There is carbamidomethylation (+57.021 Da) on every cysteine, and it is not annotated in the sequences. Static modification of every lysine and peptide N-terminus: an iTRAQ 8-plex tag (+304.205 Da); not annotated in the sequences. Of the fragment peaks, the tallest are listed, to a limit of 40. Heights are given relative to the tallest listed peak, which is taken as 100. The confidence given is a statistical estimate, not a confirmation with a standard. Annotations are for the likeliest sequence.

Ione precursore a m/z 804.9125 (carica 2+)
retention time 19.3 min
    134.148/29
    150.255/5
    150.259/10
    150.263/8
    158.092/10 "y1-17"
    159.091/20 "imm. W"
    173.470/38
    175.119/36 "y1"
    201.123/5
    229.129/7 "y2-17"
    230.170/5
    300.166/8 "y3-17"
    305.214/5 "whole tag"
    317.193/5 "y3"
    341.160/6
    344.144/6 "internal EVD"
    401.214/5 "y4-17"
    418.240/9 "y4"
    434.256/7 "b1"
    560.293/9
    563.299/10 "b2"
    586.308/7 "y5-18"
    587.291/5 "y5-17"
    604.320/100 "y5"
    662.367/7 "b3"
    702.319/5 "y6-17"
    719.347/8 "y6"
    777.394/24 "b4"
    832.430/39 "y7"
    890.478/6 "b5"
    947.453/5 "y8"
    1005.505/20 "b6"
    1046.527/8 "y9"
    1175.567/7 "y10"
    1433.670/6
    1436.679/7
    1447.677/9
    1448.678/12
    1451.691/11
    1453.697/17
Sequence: EEVDIDWTAAR (confidence 99%)
Modified residues: only the fixed ones
Chemical formula: C63[13C]7H109N18[15N]O24
Monoisotopic mass: 1607.8098 Da
Error: +0.4 ppm
Bonds covered: 9 of 10
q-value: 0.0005
Observed mass: 1607.810 Da
Order not fixed by the main ion series: none

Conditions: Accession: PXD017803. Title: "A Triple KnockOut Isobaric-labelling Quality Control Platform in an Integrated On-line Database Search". Sample source (organism): Saccharomyces cerevisiae. The study presents a quality control platform for isobaric-tag (TMTpro) quantification built on a Triple Knock-Out yeast digest standard, in which knockout channels reveal ratio compression from ion interference. Labelled standard digests are acquired with different acquisition methods to compare interference and instrument performance. Enzyme used for proteolysis: trypsin. How were the ions fragmented? By HCD.